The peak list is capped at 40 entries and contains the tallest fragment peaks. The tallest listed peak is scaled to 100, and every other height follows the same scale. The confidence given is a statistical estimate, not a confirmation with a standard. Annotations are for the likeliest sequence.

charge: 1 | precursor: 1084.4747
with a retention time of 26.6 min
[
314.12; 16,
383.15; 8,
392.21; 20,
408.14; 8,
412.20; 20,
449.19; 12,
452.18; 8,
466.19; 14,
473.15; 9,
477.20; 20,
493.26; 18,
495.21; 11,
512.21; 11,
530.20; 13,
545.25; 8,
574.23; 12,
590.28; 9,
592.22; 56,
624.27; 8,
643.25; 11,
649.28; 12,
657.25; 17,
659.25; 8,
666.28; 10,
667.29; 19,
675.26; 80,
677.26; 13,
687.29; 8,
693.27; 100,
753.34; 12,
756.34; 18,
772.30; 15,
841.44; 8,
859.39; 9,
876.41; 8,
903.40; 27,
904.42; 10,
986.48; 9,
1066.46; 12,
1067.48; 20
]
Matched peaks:
y3 +PLY	392.21
y4 +T	493.26
b4	477.20
b5 +D	592.22
b6 +T	693.27
b8 +PL	903.40
y5-H2O	590.28
y6-H2O	753.34
b6-H2O	675.26
b7-H2O	772.30
precursor-H2O	1066.46
internal-EYD	408.14
Plausible peptides:
1) PSEYDTPLY (confidence 99%)
PTMs: none
Elemental formula: C50H69N9O18
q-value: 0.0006
Residues the ladder does not order: P1-Y4, P7-L8

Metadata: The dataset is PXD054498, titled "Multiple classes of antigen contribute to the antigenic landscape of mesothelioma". The sample was taken from Homo sapiens. Sample conditions: material: pleural effusion cells; clinical group: epithelioid malignant pleural mesothelioma; extract: HLA class I peptides (W6/32 immunoprecipitation). Digestion protocol: none (no protease). MS/MS acquired on Bruker Daltonics timsTOF series.